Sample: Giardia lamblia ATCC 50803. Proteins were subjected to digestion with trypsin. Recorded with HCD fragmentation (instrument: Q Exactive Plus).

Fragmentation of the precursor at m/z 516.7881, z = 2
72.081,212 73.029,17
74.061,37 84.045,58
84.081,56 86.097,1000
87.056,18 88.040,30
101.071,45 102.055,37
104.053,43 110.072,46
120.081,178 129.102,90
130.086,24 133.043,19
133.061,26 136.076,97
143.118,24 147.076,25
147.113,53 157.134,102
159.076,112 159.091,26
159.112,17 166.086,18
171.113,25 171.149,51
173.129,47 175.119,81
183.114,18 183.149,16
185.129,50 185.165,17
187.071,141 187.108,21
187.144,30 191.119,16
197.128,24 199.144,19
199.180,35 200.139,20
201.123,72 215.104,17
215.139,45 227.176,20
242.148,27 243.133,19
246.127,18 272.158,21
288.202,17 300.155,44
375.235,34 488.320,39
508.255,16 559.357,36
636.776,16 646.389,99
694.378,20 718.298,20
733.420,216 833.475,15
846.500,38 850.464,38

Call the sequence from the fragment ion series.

The precursor ion (m/z 516.7881, charge 2+) has a neutral mass of 1031.562 Da.

y series, reading in from the C-terminus, initial value water plus a proton (19.018):
y1 175.119: +156.101 = R
y2 288.202: +113.083 = L/I
y3 375.235: +87.033 = S
y4 488.320: +113.085 = L/I
y5 559.357: +71.037 = A
y6 646.389: +87.032 = S
y7 733.420: +87.031 = S
y8 846.500: +113.080 = L/I
What is left from the last y ion to MH+: 186.07 = a gap (could be W, or A + D, or E + G, in either order)

Starting from a proton (1.007), the b series reads from the N-terminus:
b 187.071: +186.064 = a gap (could be W, or A + D, or E + G, in either order)
b 300.155: +113.084 = L/I

Partial sequence: [186.064]LSSALSLR. Leu and Ile weigh the same, so both are written L.

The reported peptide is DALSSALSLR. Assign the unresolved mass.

Gap 186.064 -> DA (186.064)
Total: 1031.561 Da calculated, 1031.562 Da from the precursor.

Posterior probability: 99%
Marked peaks: 86.10 imm(L/I), 88.04 a1, 157.13 int(AL-CO), 159.08 a2, 173.13 int(LS-CO), 175.12 y1, 183.11 int(LS-H2O), 185.13 int(AL), 187.07 b2, 201.12 int(LS), 272.16 a3, 288.20 y2, 300.16 b3, 375.24 y3, 488.32 y4, 559.36 y5, 646.39 y6, 733.42 y7, 846.50 y8